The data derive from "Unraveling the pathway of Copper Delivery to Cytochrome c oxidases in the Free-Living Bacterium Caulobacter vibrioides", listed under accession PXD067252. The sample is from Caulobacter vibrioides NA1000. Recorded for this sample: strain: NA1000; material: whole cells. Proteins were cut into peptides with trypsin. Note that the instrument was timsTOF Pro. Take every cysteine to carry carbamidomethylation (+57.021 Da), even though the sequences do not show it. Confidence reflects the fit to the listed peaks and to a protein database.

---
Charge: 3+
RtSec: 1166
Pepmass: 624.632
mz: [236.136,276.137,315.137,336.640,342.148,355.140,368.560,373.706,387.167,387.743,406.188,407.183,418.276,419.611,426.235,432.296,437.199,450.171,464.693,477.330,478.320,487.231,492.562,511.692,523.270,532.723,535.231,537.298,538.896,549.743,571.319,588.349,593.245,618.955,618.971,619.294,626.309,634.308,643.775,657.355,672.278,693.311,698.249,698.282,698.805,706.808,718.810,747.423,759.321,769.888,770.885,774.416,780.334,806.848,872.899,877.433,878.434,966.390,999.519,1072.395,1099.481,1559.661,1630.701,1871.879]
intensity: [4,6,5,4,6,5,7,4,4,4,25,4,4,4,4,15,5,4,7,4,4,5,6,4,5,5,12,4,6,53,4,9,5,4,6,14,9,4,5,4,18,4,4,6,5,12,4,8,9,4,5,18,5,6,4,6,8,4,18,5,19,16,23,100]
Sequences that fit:
#1 KIAFQGEPGANSHEACR (confident)
Mods: only the fixed ones
Formula: C78H122N26O26S
Monoisotopic mass: 1870.8744 Da
Bonds covered: 10 of 16
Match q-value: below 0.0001
From protein: prephenate dehydratase (CCNA_03028, A0A0H3CAK0)
Protein's organism: Caulobacter vibrioides
Observed mass: 1870.874 Da
Annotation:
406.188  y3
535.231  y4
672.278  y5
759.321  y6
549.743  y10^2+
706.808  y13^2+
1559.661  y14
780.334  y14^2+
1630.701  y15
588.349  b5
774.416  b7
999.519  b10
698.282  y13-NH3^2+
806.848  y15-H2O^2+
571.319  b5-NH3
618.955  precursor-NH3^3+
1871.879  precursor